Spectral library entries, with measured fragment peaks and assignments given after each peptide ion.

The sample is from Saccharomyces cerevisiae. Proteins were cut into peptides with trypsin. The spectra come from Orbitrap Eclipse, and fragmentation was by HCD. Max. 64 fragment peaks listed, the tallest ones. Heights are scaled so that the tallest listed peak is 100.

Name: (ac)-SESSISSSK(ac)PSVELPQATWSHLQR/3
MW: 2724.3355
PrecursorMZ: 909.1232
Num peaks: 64
175.119 8 y1+
181.565 15
199.071 6
240.135 5 SK(ac)-H2O internal
241.082 21 b2-H2O+
258.145 6 SK(ac) internal
259.093 5 b2+
266.150 4 PSV-H2O internal
268.093 4
284.161 3 PSV internal
288.204 3
294.953 4
303.179 4 y2+
327.167 4
328.114 16 b3-H2O+
346.125 7 b3+
357.178 3
379.125 3
385.210 3
396.189 3
397.136 53
413.204 23 PSVE internal
414.201 8
415.147 42 b4-H2O+
416.263 3 y3+
432.211 3 SSSK(ac) internal
433.157 8 b4+
472.325 3
498.294 5
526.288 12 PSVEL internal
528.231 25 b5-H2O+
546.242 5 b5+
553.321 5 y4+
612.319 13 y10++
615.263 5 b6-H2O+
633.274 5 b6+
640.354 10 y5+
657.405 5
668.863 3 y11++
781.344 3
799.355 3
826.433 8 y6+
866.453 3 y15-NH3++
874.959 33 y15++
927.482 12 y7+
945.511 4
960.011 6 y16++
960.511 8 y16++ 13C
998.519 9 y8+
1004.028 4
1047.043 4 y18++
1047.544 6 y18++ 13C
1090.559 10 y19++
1091.062 17 y19++ 13C
1116.585 6
1126.577 5 y9+
1189.582 5
1206.606 4 y10-NH3+
1223.632 100 y10+
1336.714 17 y11+
1465.760 18 y12+
1564.825 5 y13+
1651.854 5 y14+
1748.913 25 y15+
Assignment confidence: confident, 99%